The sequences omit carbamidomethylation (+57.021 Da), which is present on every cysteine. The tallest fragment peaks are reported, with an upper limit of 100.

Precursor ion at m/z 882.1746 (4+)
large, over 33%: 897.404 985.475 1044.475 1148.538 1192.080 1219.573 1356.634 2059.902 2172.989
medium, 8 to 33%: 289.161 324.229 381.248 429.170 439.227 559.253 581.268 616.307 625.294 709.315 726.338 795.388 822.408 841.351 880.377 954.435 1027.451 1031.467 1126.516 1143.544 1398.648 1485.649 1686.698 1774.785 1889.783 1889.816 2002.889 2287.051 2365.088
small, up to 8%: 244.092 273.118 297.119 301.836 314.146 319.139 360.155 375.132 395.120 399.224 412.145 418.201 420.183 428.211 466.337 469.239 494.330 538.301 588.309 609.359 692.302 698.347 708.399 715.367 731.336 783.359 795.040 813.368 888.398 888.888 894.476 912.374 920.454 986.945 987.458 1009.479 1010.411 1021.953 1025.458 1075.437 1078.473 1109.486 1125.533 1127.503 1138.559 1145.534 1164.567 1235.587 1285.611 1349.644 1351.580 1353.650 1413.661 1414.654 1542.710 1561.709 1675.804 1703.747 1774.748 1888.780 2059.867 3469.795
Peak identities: 289.161 (y2+), 418.201 (y3+), 581.268 (y4+), 709.315 (y5+), 822.408 (y6+), 985.475 (y7+), 1148.538 (y8+), 1219.573 (y9+), 1356.634 (y10+), 1485.649 (y11+), 1703.747 (y12+), 1774.785 (y13+), 1889.816 (y14+), 2002.889 (y15+), 2059.902 (y16+), 2172.989 (y17+), 1192.080 (y19++), 795.040 (y19+++), 314.146 (b3+), 429.170 (b4+), 625.294 (b6+), 726.338 (b7+), 783.359 (b8+), 897.404 (b9+), 1044.475 (b10+), 1143.544 (b11+), 692.302 (y5-NH3+), 1686.698 (y12-NH3+), 1021.953 (y16-NH3++), 1078.473 (y17-NH3++), 2365.088 (y19-H2O+), 297.119 (b3-NH3+), 412.145 (b4-NH3+), 880.377 (b9-NH3+), 1027.451 (b10-NH3+), 1125.533 (b11-H2O+), 1126.516 (b11-NH3+), 1145.534 (b21-NH3++), 698.347 (a7+), 244.092 (internal QD), 273.118 (internal TGN), 319.139 (internal GNF), 324.229 (internal PLL), 381.248 (internal PLLG), 399.224 (internal LGID), 469.239 (internal PVTGN), 494.330 (internal PLLGI), 609.359 (internal PLLGID), 616.307 (internal PVTGNF)
Potential peptides:
#1 ANQDPVTGNFVPLLGIDAW[Dioxidation]EHAYYLQYENR, probable, 90%
Modified residues: dioxidation on W19
Theoretical neutral mass: 3524.6637 Da
Precursor error: +1.6 ppm
Backbone bonds with an ion: 24 of 29
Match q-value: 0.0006
Protein: Superoxide dismutase (SMACR_05700, A0A8S8ZSY2)
Position in protein: 177-206
Taxon: Sordaria macrospora
Precursor neutral mass: 3524.669 Da

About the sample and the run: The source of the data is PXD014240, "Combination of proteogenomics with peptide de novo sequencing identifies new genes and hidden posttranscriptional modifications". The biological source of the sample is Sordaria macrospora. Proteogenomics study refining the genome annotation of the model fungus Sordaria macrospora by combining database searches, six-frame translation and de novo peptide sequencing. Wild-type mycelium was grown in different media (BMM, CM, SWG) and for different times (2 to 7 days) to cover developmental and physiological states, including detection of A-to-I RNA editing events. Conditions of this sample: strain: R19027 (wild type); genotype: wild type; genome: PRJNA391581; material: mycelium; time: 7 days; medium: BMM liquid medium; method: trypsin digestion, pH 8. The enzyme used for digestion was trypsin.